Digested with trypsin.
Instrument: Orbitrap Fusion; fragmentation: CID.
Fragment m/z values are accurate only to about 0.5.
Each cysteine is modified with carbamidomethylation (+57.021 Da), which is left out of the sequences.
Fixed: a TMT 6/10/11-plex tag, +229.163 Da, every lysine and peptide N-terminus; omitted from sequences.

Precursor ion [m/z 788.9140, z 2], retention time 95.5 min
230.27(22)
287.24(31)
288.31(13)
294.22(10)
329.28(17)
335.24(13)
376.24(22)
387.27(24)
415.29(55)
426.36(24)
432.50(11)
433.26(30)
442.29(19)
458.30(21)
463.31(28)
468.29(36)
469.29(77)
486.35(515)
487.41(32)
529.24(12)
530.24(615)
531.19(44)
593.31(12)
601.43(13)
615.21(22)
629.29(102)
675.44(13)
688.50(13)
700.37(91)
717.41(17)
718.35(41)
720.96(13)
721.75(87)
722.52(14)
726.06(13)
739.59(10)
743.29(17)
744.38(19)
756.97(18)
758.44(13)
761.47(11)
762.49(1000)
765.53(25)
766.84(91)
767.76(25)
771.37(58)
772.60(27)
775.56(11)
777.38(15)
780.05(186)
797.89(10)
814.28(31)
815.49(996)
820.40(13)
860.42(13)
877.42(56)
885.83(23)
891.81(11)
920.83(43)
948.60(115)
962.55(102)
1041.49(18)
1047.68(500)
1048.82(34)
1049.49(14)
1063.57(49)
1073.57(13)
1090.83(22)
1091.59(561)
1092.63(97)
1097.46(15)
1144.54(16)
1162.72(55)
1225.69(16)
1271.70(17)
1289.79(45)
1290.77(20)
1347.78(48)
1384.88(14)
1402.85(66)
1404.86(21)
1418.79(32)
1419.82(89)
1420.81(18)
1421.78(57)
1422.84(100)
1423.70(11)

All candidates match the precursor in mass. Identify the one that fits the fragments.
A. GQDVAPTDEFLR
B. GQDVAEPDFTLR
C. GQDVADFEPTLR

C; GQDVADFEPTLR. Tally of matched b and y ions: 15 for A, 14 for B and 18 for C.

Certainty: near certain
Fragment assignments: b1 = 287.24 | a2 = 387.27 | b2 = 415.29 | y4-H2O = 468.29 | y4-NH3 = 469.29 | y4 = 486.35 | y4 iso1 = 487.41 | b3 = 530.24 | b3 iso1 = 531.19 | y5 = 615.21 | b4 = 629.29 | b5 = 700.37 | y6 = 762.49 | parent-H2O++ = 780.05 | b6 = 815.49 | y7 = 877.42 | y8 = 948.60 | b7 = 962.55 | y9 = 1047.68 | y9 iso1 = 1048.82 | a8 = 1063.57 | b8 = 1091.59 | b8 iso1 = 1092.63 | y10 = 1162.72 | b10 = 1289.79 | b11 = 1402.85